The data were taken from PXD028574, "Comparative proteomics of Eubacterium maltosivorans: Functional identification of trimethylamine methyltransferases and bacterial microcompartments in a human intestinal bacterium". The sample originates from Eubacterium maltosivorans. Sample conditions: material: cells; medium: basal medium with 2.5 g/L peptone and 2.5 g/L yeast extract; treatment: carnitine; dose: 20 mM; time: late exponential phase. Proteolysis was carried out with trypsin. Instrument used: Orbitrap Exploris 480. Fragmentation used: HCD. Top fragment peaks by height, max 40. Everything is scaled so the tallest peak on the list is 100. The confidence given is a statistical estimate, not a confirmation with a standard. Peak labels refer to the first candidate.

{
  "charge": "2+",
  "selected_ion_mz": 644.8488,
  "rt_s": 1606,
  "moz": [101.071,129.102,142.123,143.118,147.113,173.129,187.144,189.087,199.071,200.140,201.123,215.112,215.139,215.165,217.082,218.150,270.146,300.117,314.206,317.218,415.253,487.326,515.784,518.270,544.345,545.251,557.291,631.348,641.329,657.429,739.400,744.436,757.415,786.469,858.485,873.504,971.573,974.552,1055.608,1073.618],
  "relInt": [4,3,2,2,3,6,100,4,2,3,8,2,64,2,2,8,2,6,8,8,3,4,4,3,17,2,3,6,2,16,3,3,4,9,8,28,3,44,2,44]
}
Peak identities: 129.102 is y1-H2O, 147.113 is y1, 189.087 is a2, 199.071 is b2-H2O, 200.140 is y2-H2O, 201.123 is y2-NH3, 217.082 is b2, 218.150 is y2, 300.117 is b3-H2O, 518.270 is y4, 545.251 is b5, 631.348 is y5, 744.436 is y6, 858.485 is y7, 971.573 is y8, 1055.608 is y9-NH3
Peptide candidates:
1. DTTLNIIHYAK | 0.90
Intensity explained: 14% | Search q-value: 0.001 | Protein: Glu/Leu/Phe/Val dehydrogenase (CPZ25_019405, A0A4P9CF56) | Peptide ends: one end was not made by the enzyme | Residues the ladder does not order: D1-T2, H8-Y9